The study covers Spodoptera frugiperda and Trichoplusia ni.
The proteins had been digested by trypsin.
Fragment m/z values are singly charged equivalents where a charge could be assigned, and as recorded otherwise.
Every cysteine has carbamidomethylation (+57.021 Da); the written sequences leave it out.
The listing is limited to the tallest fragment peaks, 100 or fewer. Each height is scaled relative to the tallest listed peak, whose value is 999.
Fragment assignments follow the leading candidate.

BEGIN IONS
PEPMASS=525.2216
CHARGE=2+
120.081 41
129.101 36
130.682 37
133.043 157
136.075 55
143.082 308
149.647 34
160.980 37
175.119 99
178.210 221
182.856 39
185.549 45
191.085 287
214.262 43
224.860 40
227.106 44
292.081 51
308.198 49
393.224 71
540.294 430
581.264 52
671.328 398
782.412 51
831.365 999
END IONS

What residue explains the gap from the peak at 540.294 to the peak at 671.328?
Subtraction gives 131.034, which matches the residue mass of methionine (M) (131.040).

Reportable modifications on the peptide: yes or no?
No modifications to list.

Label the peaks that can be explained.
175.119: y1 +R, 393.224: y3 +FA, 540.294: y4 +F, 671.328: y5 +M, 831.365: y6 +C, 191.085: a2, 292.081: internal MC, 120.081: F immonium, 133.043: C(cam) immonium

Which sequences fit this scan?
- SMCMFFAR, probability 0.99

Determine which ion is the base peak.
m/z 831.365 is labelled y6, which refers to the last 6 residues (CMFFAR), charge 1+.

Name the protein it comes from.
Exosome complex component MTR3-like isoform X1 (LOC118277309, A0A9R0DSJ0, Spodoptera frugiperda), residues 53 to 60 (shared; other genes: 1).

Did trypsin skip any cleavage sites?
It has none.